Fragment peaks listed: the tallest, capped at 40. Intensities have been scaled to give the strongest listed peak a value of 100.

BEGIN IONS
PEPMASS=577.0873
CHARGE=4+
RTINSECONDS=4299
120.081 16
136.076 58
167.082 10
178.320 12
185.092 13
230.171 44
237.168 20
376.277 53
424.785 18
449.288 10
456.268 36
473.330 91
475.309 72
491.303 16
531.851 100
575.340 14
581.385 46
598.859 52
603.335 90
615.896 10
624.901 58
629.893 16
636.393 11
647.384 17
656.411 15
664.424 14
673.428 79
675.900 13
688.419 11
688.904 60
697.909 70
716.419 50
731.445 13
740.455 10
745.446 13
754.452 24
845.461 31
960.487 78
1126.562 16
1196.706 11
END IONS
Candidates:
  (+229.16)-PEFLEDPSVLTK(+229.16)DK(+229.16) (near certain, 99%)
Modified residues: a TMT 6/10/11-plex tag on the N-terminus, a TMT 6/10/11-plex tag on K12 and a TMT 6/10/11-plex tag on K14
Chemical formula: C97[13C]12H176N19[15N]3O31
Calculated monoisotopic mass: 2304.3185 Da
Matched intensity: 63%
Cleavages seen: 12 of 13
Species: Homo sapiens
Marked peaks:
* 120.081 = immonium F
* 167.082 = int(PS-H2O)
* 185.092 = int(PS)
* 230.171 = cleaved tag
* 376.277 = y1
* 424.785 = y3²⁺
* 449.288 = y8³⁺
* 456.268 = b2
* 475.309 = y4²⁺
* 491.303 = y2
* 531.851 = y5²⁺
* 575.340 = a3
* 581.385 = y6²⁺
* 603.335 = b3
* 615.896 = y7-H2O²⁺
* 624.901 = y7²⁺
* 664.424 = y8-H2O²⁺
* 673.428 = y8²⁺
* 716.419 = b4
* 845.461 = b5
* 960.487 = b6
* 1126.562 = b8-H2O

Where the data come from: Organism(s): Homo sapiens. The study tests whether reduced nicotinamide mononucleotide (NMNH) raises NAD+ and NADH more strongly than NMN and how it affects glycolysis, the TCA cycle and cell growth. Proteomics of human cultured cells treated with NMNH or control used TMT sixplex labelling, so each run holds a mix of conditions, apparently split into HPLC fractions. Conditions of this sample: material: cultured cells. Digestion protease: trypsin. The measurements used Orbitrap Fusion Lumos as the mass spectrometer and HCD for fragmentation.